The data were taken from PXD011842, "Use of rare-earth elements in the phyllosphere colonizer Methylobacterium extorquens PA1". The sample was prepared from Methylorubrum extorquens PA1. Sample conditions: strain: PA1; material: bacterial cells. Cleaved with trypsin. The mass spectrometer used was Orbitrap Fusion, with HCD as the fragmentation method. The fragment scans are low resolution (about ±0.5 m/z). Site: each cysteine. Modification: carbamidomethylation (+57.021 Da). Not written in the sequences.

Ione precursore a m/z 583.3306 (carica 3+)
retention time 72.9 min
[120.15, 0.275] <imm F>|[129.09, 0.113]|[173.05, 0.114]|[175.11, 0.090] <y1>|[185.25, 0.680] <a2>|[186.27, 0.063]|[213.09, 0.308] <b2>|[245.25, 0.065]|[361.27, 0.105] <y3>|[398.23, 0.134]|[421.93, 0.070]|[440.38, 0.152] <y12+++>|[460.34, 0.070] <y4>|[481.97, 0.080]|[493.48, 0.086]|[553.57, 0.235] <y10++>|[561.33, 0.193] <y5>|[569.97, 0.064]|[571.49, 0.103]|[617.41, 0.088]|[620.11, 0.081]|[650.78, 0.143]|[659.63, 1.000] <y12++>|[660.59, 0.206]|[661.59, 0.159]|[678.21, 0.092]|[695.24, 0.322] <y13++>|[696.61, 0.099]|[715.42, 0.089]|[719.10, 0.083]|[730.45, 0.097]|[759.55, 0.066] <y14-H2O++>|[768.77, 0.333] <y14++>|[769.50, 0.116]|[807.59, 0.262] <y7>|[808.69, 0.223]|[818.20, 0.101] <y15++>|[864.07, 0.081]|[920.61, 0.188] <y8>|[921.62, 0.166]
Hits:
#1 LVFAPDGKLFVTVGER 0.99
Mods: none
Formula: C82H130N20O22
Precursor error: +1.8 ppm
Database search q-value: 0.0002
Residues the ladder does not order: P5-D6, G7-K8, F10-V11, G14-E15